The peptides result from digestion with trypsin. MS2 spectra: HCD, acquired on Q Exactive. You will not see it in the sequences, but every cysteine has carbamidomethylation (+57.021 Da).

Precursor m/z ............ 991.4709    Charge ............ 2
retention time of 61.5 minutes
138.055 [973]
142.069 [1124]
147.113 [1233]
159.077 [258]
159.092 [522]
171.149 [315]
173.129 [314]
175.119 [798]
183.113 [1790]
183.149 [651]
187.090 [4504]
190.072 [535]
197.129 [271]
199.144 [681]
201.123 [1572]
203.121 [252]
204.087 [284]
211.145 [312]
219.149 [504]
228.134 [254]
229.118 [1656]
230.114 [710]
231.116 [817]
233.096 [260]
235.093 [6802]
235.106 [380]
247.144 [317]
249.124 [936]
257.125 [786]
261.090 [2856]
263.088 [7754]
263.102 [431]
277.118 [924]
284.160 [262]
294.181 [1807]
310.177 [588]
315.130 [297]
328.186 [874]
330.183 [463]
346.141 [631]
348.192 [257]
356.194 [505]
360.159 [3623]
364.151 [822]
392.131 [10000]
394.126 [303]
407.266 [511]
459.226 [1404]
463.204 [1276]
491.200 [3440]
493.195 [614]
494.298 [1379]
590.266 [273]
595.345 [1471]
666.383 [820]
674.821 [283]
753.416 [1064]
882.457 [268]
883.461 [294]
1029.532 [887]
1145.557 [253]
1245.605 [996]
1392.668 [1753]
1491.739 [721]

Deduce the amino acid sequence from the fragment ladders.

The precursor ion (m/z 991.4709, charge 2+) has a neutral mass of 1980.927 Da.

Take water plus a proton (19.018) as the start and read the y series from the C-terminus:
y1 147.113: +128.095 = K
y2 294.181: +147.068 = F
y3 407.266: +113.085 = L/I
y4 494.298: +87.032 = S
y5 595.345: +101.047 = T
y6 666.383: +71.038 = A
y7 753.416: +87.033 = S
y8 882.457: +129.041 = E
y9 1029.532: +147.075 = F
y11 1245.605: +216.073 = a gap that fits D + T, or E + S (order open)
y12 1392.668: +147.063 = F
y13 1491.739: +99.071 = V
The whole peptide (MH+) lies 490.20 above the last y ion, matching a gap (residues unknown)

b ladder (N-terminus first), start = proton (1.007):
b2 263.088: +262.081 = a gap that fits D + F, or D + M(+15.99), or M + M (order open)
b3 392.131: +129.043 = E
b4 491.200: +99.069 = V
b5 590.266: +99.066 = V

Putting the steps together: <262.081>EVVF<216.073>FESATSLFK. This is not a full sequence. Any L could be I.

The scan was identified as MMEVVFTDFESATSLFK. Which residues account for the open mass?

The gap of 262.081 is MM, calculated 262.081.
The gap of 216.073 is TD, calculated 216.075.
Its calculated mass is 1980.921 Da, and the precursor gives 1980.927.

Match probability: 0.99
Explained peaks:
m/z 392.131: b3
m/z 263.088: b2
m/z 235.093: a2
m/z 360.159: int(MEV)
m/z 491.200: b4
m/z 261.090: int(ME)
m/z 294.181: y2
m/z 183.113: int(SL-18)
m/z 1392.668: y12
m/z 229.118: int(EV)
m/z 201.123: int(SL)
m/z 595.345: y5
m/z 459.226: int(MEVV)
m/z 494.298: y4
m/z 463.204: a4
m/z 147.113: y1
m/z 753.416: y7
m/z 1245.605: y11
m/z 249.124: int(FT)
m/z 277.118: int(FE)
m/z 1029.532: y9
m/z 328.186: int(EVV)
m/z 364.151: int(FTD)
m/z 666.383: y6
m/z 1491.739: y13
m/z 199.144: int(VV)
m/z 346.141: int(FTD-18)
m/z 493.195: int(TDFE)
m/z 310.177: int(EVV-18)
m/z 407.266: y3
m/z 219.149: int(VF-28)
m/z 330.183: int(VFT-18)
m/z 263.102: int(DF)
m/z 235.106: int(DF-28)
m/z 247.144: int(VF)
m/z 171.149: int(VV-28)
m/z 173.129: int(SL-28)
m/z 883.461: y8 13C
m/z 590.266: b5
m/z 882.457: y8
m/z 233.096: int(ME-28)
m/z 159.077: int(SA)
m/z 348.192: int(VFT)